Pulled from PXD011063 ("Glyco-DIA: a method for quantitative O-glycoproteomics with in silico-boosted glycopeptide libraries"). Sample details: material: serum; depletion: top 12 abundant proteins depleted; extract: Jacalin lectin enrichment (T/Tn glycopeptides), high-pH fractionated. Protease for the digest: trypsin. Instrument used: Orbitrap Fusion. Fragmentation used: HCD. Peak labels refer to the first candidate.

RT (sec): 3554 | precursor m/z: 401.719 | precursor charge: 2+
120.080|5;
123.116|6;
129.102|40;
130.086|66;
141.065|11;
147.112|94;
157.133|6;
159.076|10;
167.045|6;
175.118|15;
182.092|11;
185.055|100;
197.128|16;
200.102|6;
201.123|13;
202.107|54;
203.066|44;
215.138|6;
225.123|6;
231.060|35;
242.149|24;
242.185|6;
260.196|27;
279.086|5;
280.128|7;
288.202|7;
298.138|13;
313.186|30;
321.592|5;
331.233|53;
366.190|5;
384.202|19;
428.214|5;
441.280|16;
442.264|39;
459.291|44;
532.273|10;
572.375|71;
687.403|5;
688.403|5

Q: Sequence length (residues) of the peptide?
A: The peptide has 7 residues.

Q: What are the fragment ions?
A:
147.112: y1
260.196: y2
331.233: y3
459.291: y4
572.375: y5
687.403: y6
231.060: b2
129.102: y1-18
130.086: y1-17
242.185: y2-18
441.280: y4-18
442.264: y4-17
203.066: a2
200.102: int(QA)
242.149: int(LQ)
313.186: int(LQA)
428.214: int(DLQA)

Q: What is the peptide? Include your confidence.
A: DDLQAIK
Confidence: firm
Competing matches: -

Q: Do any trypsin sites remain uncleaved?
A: Zero.

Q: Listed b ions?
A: b2.

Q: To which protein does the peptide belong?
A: Heterogeneous nuclear ribonucleoprotein C-like 1 (HNRNPCL1, O60812), residues 178 to 184; number of other genes with the same peptide: 4.

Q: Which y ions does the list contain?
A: y1, y2, y3, y4, y5 and y6.